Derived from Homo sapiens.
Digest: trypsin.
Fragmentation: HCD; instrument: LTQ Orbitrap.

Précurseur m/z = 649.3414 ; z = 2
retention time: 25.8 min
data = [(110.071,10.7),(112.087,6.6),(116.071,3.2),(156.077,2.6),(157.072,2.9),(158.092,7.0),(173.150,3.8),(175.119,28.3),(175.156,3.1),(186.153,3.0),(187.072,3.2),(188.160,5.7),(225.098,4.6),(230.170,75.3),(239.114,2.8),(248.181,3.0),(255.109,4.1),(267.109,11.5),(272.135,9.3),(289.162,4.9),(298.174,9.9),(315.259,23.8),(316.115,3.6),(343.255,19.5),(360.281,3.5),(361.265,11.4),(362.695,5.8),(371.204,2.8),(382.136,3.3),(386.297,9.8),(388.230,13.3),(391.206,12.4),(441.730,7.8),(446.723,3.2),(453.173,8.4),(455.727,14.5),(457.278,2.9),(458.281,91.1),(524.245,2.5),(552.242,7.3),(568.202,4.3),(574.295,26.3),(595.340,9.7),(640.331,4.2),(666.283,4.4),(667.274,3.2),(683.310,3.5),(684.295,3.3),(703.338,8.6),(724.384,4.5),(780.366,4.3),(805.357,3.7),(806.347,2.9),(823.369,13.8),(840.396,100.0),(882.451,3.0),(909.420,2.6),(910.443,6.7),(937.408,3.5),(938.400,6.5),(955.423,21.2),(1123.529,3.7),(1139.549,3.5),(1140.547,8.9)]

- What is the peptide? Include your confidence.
  [TMT6plex]-IN[Deamidated]HEGEVNR, very strong

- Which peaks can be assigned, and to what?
  immonium H at 110.071; immonium R-NH3 at 112.087; y1-NH3 at 158.092; y1 at 175.119; int(EG) at 187.072; tag ion at 230.170; int(HE-CO) at 239.114; int(HE) at 267.109; y2-NH3 at 272.135; y2 at 289.162; a1 at 315.259; int(EGE) at 316.115; b1 at 343.255; b4++ at 362.695; y3-NH3 at 371.204; int(N[Deamidated]HE) at 382.136; y3 at 388.230; b5++ at 391.206; b6-H2O++ at 446.723; int(HEGE) at 453.173; b6++ at 455.727; b2 at 458.281; y5 at 574.295; b3 at 595.340; parent-H2O++ at 640.331; y6 at 703.338; b4 at 724.384; y7-NH3 at 823.369; y7 at 840.396; a6 at 882.451; b6 at 910.443; y8-H2O at 937.408; y8-NH3 at 938.400; y8 at 955.423

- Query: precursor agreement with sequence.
  With a calculated m/z of 649.3385, the error comes to +4.4 ppm.

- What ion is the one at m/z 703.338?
  For m/z 703.338, the assignment is y6: the last 6 residues (EGEVNR), charge 1+.